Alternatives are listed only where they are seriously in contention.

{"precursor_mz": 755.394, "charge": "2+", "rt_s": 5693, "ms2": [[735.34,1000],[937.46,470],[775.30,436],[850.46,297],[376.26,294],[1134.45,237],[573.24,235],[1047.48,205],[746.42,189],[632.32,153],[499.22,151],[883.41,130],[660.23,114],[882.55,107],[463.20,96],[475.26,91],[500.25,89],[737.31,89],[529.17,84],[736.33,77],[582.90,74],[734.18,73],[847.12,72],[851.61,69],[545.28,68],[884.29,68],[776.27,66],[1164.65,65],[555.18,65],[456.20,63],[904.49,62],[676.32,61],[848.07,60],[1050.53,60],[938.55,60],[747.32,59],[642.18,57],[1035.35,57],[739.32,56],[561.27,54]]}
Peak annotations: {"376.26": "y1", "475.26": "y2", "735.34": "y4", "850.46": "y5", "937.46": "y6", "1050.53": "y7", "1164.65": "y9", "582.90": "y9^2", "632.32": "y10^2", "573.24": "b6", "660.23": "b7", "775.30": "b8", "1035.35": "b10", "1134.45": "b11", "555.18": "b6-18", "642.18": "b7-18", "746.42": "parent-18^2", "736.33": "y4 isotope", "776.27": "b8 isotope", "851.61": "y5 isotope", "938.55": "y6 isotope"}
Potential peptides:
1. MDVGGLSDPYVK[+229.1629] (confidence 99%)
Modified residues: a TMT 6/10/11-plex tag on K12 | Molecular formula: C64[13C]4H109N14[15N]O21S | Theoretical neutral mass: 1508.7748 Da | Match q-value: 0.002 | Neutral mass: 1508.773 Da | Stretches of unproven order: M1-D2, P9-Y10

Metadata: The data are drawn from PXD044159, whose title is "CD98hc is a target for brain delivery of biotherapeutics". organism=Homo sapiens. Proteolysis: trypsin. Which instrument and fragmentation? Orbitrap Fusion and CID. Fragments were measured at unit resolution, so match them within 0.5 m/z.